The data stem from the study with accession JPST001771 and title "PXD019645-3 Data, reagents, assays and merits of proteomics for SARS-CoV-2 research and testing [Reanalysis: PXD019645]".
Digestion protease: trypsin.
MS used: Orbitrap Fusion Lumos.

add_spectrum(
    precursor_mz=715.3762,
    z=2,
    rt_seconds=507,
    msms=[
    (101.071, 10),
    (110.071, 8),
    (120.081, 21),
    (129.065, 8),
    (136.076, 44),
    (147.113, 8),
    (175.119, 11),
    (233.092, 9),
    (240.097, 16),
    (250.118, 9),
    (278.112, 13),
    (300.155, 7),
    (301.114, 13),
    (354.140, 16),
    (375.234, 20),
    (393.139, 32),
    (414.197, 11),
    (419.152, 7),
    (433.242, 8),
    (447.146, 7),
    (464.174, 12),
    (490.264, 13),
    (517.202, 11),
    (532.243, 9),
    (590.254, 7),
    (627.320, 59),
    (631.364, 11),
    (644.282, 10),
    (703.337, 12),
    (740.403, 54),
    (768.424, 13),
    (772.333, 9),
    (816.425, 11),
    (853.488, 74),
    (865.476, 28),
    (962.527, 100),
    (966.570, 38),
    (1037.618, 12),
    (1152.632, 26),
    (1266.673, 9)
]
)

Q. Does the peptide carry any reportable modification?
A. No, none to report.

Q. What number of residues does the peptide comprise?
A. The peptide has 12 residues.

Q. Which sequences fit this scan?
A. YNDALLIHDTVR (confident, 99%)

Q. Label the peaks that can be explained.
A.
853.488 → y(7)
627.320 → y(5)
740.403 → y(6)
136.076 → Y immonium
966.570 → y(8)
393.139 → b(3)
1152.632 → y(10)
375.234 → y(3)
354.140 → internal HDT
278.112 → b(2)
301.114 → internal NDA
490.264 → y(4)
1037.618 → y(9)
464.174 → b(4)
414.197 → internal NDAL
175.119 → y(1)
1266.673 → y(11)
250.118 → a(2)
110.071 → H immonium
300.155 → internal DAL
447.146 → b(4)-NH3